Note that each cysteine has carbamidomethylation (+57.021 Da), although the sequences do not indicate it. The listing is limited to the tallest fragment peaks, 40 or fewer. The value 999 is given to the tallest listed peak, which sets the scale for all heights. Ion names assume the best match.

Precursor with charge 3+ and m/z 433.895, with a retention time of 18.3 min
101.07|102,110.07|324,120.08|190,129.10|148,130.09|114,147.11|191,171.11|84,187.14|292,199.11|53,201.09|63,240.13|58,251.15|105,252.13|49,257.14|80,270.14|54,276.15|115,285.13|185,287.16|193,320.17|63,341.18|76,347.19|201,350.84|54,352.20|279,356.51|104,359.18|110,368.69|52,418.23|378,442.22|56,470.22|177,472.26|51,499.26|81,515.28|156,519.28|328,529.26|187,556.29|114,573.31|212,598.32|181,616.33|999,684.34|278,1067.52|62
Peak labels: 616.33 (y6) | 418.23 (y4) | 519.28 (y5) | 110.07 (imm. H) | 187.14 (a2) | 352.20 (b3) | 684.34 (b6) | 347.19 (y3) | 147.11 (y1) | 120.08 (imm. F) | 285.13 (int. HF) | 598.32 (y6-H2O) | 129.10 (y1-H2O) | 276.15 (y2) | 130.09 (y1-NH3) | 556.29 (b5) | 251.15 (int. LH) | 171.11 (int. PT-CO) | 499.26 (b4) | 257.14 (int. HF-CO) | 341.18 (int. PTAA) | 201.09 (int. AE) | 1067.52 (y10-H2O) | 270.14 (int. PTA) | 199.11 (int. PT) | 252.13 (int. PTA-H2O)
What it could be:
  TLHFGQPTAAEK - very high, 99%
Formula: C58H90N16O18 | Bond coverage: 9 of 11 | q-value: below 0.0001 | From protein: Probable Xaa-Pro aminopeptidase P (SMACR_08089, A0A8S8ZKU6) | Residues: 497-508 | Protein's organism: Sordaria macrospora

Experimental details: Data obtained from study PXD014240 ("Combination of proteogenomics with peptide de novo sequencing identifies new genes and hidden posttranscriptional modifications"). Derived from Sordaria macrospora. Recorded for this sample: strain: R19027 (wild type); genotype: wild type; genome: PRJNA391581; material: mycelium; time: 7 days; medium: BMM liquid medium; method: trypsin digestion, pH 8. Cleaved with trypsin.